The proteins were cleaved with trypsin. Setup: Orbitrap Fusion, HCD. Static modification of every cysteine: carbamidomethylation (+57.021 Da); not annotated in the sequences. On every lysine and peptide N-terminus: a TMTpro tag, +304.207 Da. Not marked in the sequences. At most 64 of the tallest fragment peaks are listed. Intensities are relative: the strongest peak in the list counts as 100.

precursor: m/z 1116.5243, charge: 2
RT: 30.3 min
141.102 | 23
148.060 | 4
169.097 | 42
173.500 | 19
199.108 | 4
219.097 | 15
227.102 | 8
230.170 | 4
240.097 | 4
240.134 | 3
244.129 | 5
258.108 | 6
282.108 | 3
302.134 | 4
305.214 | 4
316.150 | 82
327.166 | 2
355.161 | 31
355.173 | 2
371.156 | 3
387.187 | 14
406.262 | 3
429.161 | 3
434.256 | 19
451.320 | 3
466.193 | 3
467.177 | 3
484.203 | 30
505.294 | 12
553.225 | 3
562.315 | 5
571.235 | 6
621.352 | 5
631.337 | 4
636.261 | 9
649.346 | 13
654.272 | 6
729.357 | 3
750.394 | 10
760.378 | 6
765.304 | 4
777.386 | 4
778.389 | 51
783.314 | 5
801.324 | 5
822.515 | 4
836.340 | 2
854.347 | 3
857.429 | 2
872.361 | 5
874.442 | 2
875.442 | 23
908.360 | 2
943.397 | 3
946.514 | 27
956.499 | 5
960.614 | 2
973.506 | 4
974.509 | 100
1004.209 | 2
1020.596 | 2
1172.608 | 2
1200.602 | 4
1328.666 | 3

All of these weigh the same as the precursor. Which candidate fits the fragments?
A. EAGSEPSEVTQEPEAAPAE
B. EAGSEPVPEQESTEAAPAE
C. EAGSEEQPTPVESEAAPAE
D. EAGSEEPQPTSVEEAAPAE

Final answer: B, EAGSEPVPEQESTEAAPAE.

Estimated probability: 99%
Labelled peaks:
internal-AP-CO: 141.102
y1: 148.060
internal-AP: 169.097
internal-EP-CO: 199.108
y2: 219.097
internal-EP: 227.102
internal-EQ-H2O: 240.097
internal-AAP: 240.134
internal-EQ: 258.108
internal-TEA: 302.134
cleaved tag: 305.214
y3: 316.150
internal-PEQ: 355.161
internal-GSEP: 371.156
y4: 387.187
a1: 406.262
b1: 434.256
internal-PEQE: 484.203
b2: 505.294
b3: 562.315
internal-PEQES: 571.235
a4: 621.352
b4-H2O: 631.337
b4: 649.346
a5: 750.394
b5-H2O: 760.378
b5: 778.389
b6-H2O: 857.429
b6: 875.442
a7: 946.514
b7-H2O: 956.499
b7: 974.509
a9: 1172.608
b9: 1200.602
b10: 1328.666